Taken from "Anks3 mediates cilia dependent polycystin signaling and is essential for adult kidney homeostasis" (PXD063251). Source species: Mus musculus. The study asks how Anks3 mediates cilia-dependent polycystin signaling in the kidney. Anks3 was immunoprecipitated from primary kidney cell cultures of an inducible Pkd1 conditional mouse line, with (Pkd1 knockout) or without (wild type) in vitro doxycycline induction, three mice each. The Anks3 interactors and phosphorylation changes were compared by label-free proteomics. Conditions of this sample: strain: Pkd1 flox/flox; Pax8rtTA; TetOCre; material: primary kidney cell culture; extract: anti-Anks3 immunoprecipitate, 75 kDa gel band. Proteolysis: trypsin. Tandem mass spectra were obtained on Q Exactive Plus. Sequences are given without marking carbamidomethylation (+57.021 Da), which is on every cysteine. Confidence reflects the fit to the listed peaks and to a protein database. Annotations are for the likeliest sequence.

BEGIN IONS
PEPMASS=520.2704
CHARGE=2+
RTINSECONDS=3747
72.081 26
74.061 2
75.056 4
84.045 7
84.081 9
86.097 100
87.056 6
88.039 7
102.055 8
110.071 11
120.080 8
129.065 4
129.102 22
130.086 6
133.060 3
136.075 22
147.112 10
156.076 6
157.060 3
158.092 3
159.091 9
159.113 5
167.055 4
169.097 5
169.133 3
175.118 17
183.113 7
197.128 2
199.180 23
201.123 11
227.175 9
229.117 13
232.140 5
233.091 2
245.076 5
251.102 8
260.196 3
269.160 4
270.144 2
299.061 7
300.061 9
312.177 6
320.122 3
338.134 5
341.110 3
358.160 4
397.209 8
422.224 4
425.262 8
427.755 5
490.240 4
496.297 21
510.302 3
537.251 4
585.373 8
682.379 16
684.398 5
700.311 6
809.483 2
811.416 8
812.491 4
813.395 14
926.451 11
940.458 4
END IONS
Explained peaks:
m/z 84.05: immonium E-H2O
m/z 86.10: immonium L/I
m/z 88.04: immonium D
m/z 102.06: immonium E
m/z 110.07: immonium H
m/z 158.09: y1-NH3
m/z 159.09: immonium W
m/z 175.12: y1
m/z 201.12: a2
m/z 229.12: b2
m/z 245.08: int(DE)
m/z 312.18: y2
m/z 358.16: b3
m/z 397.21: y6-H2O^2+
m/z 425.26: y3
m/z 496.30: y4
m/z 682.38: y5
m/z 811.42: y6
m/z 926.45: y7
Candidates: {"LDEWALHR": "secure"}
Modifications: none
Matched intensity: 48%
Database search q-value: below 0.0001
Protein match: Innate immunity activator protein (Inava, Q7TN12)
Organism: Mus musculus
Order not fixed by the main ion series: none